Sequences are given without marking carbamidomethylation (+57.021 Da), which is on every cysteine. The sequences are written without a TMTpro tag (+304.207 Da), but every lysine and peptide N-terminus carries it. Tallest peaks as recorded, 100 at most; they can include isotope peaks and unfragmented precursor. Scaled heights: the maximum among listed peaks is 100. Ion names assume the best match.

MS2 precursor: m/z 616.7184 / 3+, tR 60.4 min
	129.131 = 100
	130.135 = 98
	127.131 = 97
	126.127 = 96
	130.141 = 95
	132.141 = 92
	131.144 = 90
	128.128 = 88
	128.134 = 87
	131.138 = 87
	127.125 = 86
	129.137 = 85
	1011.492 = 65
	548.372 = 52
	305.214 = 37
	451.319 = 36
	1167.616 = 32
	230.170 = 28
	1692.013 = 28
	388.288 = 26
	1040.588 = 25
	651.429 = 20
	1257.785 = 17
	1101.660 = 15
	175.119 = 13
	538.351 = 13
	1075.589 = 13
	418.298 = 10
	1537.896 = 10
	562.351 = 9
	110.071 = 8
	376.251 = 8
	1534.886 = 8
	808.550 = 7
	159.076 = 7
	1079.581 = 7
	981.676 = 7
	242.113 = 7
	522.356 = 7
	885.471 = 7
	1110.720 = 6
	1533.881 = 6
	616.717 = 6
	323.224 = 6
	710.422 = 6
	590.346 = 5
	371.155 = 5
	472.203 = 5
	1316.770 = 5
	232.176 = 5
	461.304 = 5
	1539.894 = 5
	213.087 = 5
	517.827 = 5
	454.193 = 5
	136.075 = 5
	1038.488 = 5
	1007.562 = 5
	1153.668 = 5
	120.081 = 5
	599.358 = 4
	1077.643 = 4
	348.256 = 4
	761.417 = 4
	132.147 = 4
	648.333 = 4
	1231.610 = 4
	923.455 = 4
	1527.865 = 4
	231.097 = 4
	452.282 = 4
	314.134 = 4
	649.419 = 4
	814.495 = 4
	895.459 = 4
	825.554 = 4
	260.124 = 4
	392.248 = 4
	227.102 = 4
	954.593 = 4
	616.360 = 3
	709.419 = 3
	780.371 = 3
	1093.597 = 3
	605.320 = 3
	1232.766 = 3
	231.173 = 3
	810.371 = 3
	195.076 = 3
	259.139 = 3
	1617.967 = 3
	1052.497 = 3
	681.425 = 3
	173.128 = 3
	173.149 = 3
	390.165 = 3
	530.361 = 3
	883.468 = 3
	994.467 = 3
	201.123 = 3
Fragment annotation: 126.127 is reporter, 127.125 is reporter, 127.131 is reporter, 128.128 is reporter, 128.134 is reporter, 129.131 is reporter, 129.137 is reporter, 130.135 is reporter, 130.141 is reporter, 131.138 is reporter, 131.144 is reporter, 132.141 is reporter, 132.147 is reporter, 136.075 is immonium Y, 305.214 is whole tag, 348.256 is a1, 376.251 is b1, 451.319 is y1, 517.827 is b4^2, 538.351 is y2, 599.358 is b5^2, 616.717 is precursor^3, 651.429 is y3, 808.550 is b2, 814.495 is y4, 1040.588 is y6
Best match: AKPEYISK [very high]
Mods: only the fixed ones | Precursor mass error: -0.2 ppm | Bond coverage: 6 of 7 | From protein: Nucleolar GTP-binding protein 2 (Gnl2, Q99LH1) | Organism: Mus musculus | Stretches of unproven order: P3-E4

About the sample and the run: Sample source (organism): Mus musculus. Enzyme: trypsin. Spectrometer: Orbitrap Fusion Lumos.